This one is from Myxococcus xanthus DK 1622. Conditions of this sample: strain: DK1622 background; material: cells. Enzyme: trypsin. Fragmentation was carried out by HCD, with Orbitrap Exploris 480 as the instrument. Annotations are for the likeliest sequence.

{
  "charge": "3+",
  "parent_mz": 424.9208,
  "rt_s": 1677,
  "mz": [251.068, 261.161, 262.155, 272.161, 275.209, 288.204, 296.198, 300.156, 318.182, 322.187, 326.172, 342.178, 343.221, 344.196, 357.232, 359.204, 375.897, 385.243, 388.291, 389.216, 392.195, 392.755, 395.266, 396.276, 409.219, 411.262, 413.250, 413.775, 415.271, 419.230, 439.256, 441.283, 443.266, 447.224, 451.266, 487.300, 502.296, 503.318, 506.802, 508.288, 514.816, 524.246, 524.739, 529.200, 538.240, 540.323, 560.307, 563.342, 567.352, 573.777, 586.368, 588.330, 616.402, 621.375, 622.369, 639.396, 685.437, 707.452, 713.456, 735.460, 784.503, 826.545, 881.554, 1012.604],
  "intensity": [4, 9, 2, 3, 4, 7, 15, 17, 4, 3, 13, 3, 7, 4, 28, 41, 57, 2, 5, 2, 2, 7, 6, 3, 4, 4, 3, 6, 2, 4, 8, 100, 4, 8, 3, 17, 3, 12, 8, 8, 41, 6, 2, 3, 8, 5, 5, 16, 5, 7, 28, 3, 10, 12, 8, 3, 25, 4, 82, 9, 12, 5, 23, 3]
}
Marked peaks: y2 (262.155); y3 (359.204); y4 (487.300); y5 (586.368); y6 (685.437); y6++ (343.221); y7 (784.503); y7++ (392.755); y8 (881.554); y8++ (441.283); y9++ (514.816); y10++ (563.342); y10+++ (375.897); b3 (392.195); y3-NH3 (342.178); int(PVV) (296.198); int(FPV) (344.196); int(PVVV) (395.266); int(FPVV) (443.266)
Match: FPFPVVVKPSR (confidence 99%)
PTMs: none
Formula: C63H97N15O13
Calculated monoisotopic mass: 1271.7390 Da
Precursor mass error: +1.2 ppm
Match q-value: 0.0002
Protein's organism: Myxococcus xanthus
Neutral mass: 1271.741 Da
Termini: one end was not made by the enzyme
Stretches of unproven order: S10-R11